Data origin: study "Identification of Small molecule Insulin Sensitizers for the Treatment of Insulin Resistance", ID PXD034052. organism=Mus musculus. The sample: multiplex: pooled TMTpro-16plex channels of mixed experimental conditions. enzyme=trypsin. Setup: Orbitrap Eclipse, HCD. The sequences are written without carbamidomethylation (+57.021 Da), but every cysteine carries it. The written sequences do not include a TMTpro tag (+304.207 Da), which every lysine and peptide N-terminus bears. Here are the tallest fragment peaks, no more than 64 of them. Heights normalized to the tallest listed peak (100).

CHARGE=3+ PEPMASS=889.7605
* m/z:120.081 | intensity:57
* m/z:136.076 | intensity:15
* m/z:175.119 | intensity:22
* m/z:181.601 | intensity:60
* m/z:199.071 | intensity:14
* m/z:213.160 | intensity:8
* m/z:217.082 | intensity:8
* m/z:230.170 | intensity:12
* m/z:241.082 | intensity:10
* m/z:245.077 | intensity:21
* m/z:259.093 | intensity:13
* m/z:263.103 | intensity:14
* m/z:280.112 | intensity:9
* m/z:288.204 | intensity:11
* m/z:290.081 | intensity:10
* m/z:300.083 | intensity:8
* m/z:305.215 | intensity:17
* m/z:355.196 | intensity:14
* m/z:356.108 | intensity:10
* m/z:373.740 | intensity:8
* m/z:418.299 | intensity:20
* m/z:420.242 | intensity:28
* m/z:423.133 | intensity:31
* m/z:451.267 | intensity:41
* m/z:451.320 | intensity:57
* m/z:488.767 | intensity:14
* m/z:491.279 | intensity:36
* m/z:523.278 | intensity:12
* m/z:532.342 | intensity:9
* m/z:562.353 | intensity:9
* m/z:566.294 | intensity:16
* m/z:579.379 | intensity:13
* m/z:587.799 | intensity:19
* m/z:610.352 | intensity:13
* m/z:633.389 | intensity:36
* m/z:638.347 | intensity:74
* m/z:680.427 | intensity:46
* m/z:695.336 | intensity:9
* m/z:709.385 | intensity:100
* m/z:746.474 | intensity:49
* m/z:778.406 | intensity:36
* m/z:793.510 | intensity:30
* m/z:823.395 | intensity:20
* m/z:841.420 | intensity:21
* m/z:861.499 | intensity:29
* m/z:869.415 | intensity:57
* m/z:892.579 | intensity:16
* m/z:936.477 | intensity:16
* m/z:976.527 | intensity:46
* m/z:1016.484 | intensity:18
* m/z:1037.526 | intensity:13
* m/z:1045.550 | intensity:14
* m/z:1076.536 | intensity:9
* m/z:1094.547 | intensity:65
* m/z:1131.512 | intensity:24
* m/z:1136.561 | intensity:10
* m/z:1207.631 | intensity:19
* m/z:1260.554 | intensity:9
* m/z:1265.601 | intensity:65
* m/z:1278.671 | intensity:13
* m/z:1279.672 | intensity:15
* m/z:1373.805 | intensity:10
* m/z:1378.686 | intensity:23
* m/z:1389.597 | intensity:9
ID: N(+0.98)AFACFDEEAIGTIQEDYLR, firm
Modifications: deamidation on N1; Chemical formula: C111[13C]7H176N26[15N]2O40S; Share of listed intensity explained: 54%; Bonds covered: 19 of 19; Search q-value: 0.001; Measured neutral mass: 2666.260 Da
Explained peaks:
175.12 y1
288.20 y2
451.27 y3
566.29 y4
695.34 y5
823.40 y6
936.48 y7
1037.53 y8
1094.55 y9
1207.63 y10
1278.67 y11
420.24 b1
491.28 b2
638.35 b3
709.39 b4
869.42 b5
1016.48 b6
1131.51 b7
1260.55 b8
1389.60 b9
1076.54 y9-H2O
610.35 a3
841.42 a5
217.08 DE-CO internal
241.08 EE-H2O internal
245.08 DE internal
259.09 EE internal
263.10 FD internal
423.13 CFD internal
120.08 imm F
136.08 imm Y
305.22 tag ion
1279.67 y11 M+1